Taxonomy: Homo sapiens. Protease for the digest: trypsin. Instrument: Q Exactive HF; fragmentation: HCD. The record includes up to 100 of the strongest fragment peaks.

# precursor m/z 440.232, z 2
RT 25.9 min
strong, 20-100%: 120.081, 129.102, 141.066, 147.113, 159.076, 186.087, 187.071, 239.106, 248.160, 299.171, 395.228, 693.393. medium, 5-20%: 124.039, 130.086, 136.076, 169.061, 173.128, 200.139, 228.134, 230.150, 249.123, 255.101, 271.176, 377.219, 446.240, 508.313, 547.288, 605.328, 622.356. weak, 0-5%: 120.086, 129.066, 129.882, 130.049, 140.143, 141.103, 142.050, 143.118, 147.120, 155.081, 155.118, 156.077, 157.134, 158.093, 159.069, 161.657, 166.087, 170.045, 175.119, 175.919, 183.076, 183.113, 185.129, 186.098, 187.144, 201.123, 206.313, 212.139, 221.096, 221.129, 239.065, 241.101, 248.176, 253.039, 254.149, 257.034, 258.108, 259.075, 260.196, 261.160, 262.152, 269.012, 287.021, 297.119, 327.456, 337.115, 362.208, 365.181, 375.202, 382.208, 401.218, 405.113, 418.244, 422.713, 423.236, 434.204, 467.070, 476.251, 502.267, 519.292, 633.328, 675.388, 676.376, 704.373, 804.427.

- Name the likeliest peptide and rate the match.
  GEANIFTK, 99%

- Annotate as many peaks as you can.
  120.081: imm. F
129.102: y1-H2O
130.086: y1-NH3
147.113: y1
158.093: int(AN-CO)
159.076: a2
169.061: b2-H2O
186.087: int(AN)
187.071: b2
200.139: int(NI-CO)
221.129: int(FT-CO)
228.134: int(NI)
230.150: y2-H2O
248.160: y2
249.123: int(FT)
258.108: b3
261.160: int(IF)
299.171: int(ANI)
362.208: int(IFT)
375.202: int(NIF)
377.219: y3-H2O
395.228: y3
446.240: int(ANIF)
476.251: int(NIFT)
508.313: y4
605.328: y5-NH3
622.356: y5
675.388: y6-H2O
693.393: y6
804.427: y7-H2O

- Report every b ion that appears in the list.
  b2 and b3.

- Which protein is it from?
  Serine/threonine-protein kinase RIO2 (RIOK2, Q9BVS4), residues 524 to 531.